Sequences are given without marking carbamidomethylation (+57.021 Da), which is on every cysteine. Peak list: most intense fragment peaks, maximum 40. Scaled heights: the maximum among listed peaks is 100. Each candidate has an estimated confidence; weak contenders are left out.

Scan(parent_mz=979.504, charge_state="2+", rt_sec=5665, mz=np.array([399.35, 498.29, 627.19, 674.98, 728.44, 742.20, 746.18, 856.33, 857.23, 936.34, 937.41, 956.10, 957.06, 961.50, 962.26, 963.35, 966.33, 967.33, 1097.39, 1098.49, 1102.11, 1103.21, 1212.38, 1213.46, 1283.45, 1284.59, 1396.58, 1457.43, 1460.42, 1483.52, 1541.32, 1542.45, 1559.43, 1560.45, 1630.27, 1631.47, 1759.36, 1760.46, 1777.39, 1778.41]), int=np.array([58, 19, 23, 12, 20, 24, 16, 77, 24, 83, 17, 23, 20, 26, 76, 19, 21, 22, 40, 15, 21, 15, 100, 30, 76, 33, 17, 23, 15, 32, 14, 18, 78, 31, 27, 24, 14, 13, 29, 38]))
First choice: VFEVSLADLQNDEVAFR[+6.0201] (confidence 99%)
Calculated monoisotopic mass: 1956.9888 Da | Explained intensity: 61% | Cleavages seen: 10 of 16 | Observed mass: 1956.993 Da
Interpreted peaks: 399.35 [y3]; 498.29 [y4]; 627.19 [y5]; 674.98 [b6]; 742.20 [y6]; 746.18 [b7]; 856.33 [y7]; 857.23 [y7 isotope]; 966.33 [y8-H2O]; 967.33 [y8-NH3]; 1097.39 [y9]; 1098.49 [y9 isotope]; 1212.38 [y10]; 1213.46 [y10 isotope]; 1283.45 [y11]; 1284.59 [y11 isotope]; 1396.58 [y12]; 1460.42 [b13]; 1483.52 [y13]; 1542.45 [b14-NH3]; 1559.43 [b14]; 1560.45 [b14 isotope]

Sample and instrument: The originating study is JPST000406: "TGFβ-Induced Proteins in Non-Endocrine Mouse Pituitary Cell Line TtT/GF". Biological source: Mus musculus. Sample conditions: strain: TtT/GF; material: cultured cells; silac mix: vehicle (light) and SB431542 TGFβ receptor I inhibitor (heavy); fraction: fraction 1. Proteins were subjected to digestion with trypsin. For these measurements the instrument was LTQ Orbitrap. MS2 resolution: low (0.5 m/z tolerance).